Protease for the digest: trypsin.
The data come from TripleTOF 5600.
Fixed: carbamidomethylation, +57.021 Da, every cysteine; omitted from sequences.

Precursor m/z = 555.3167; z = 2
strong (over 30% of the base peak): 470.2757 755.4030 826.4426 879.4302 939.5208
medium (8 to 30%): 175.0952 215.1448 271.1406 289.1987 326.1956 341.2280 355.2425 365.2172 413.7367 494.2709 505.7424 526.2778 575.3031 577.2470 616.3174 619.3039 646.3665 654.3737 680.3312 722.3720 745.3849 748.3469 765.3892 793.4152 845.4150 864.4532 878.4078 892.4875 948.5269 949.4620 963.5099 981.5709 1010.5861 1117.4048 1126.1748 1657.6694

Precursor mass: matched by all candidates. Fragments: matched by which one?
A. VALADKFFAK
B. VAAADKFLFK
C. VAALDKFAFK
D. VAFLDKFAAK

It is A, VALADKFFAK. Counting the matched b and y ions gives 10 for A, 4 for B, 7 for C and 5 for D.

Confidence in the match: 0.99
Labelled peaks: 355.2425 -> b4; 365.2172 -> y3; 413.7367 -> y7 2+; 470.2757 -> b5; 494.2709 -> y4-H2O; 755.4030 -> y6; 826.4426 -> y7; 892.4875 -> b8; 939.5208 -> y8; 963.5099 -> b9; 1010.5861 -> y9